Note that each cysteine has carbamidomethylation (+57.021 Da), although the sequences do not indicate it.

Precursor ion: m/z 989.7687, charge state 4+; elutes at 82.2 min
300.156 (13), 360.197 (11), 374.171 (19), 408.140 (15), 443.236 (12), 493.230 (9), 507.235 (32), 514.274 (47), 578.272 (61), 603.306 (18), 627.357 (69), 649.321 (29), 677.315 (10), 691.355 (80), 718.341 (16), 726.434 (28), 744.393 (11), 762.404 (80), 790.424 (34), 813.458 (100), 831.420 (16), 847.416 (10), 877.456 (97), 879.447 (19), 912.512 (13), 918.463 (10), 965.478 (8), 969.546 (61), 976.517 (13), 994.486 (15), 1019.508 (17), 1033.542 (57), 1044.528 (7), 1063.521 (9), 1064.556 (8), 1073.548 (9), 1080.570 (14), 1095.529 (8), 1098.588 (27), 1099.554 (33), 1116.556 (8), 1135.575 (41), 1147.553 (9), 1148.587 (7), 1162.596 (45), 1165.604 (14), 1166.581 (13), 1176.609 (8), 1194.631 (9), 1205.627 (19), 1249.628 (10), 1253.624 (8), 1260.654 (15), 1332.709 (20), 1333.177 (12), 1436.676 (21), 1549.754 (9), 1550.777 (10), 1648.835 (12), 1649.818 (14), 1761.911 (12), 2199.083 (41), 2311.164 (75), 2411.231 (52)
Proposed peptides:
* LKYEDIPEFPVSTVEGHAGQLVLGTLEGVSVIAM(ox)QGR, good, 90%
Mods: oxidation on M34
Calculated mass: 3955.0401 Da
Error: +1.4 ppm
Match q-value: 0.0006
Order taken from the database: L1-D5, P7-F9, P10-Q20, L23-L26, Q35-R37
Ion assignments:
  813.458 y8-64
  877.456 y8
  691.355 y6
  762.404 b6
  2311.164 b21
  627.357 y6-64
  969.546 y10-64
  578.272 y5
  1033.542 y10
  514.274 y5-64
  1162.596 y11
  1135.575 b9
  790.424 y7
  1099.554 b20(2+)
  507.235 y4
  649.321 b5
  1098.588 y11-64
  1205.627 b22(2+)
  374.171 internal-PEF
  1260.654 y25-18(2+)
  408.140 internal-YED
  300.156 internal-LEG
  976.517 y9
  443.236 y4-64
  744.393 b6-18
  360.197 y3

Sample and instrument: Proteomics-type runs of Bacillus samples. Recorded for this sample: organism: Bacillus sp. The proteins had been digested by trypsin.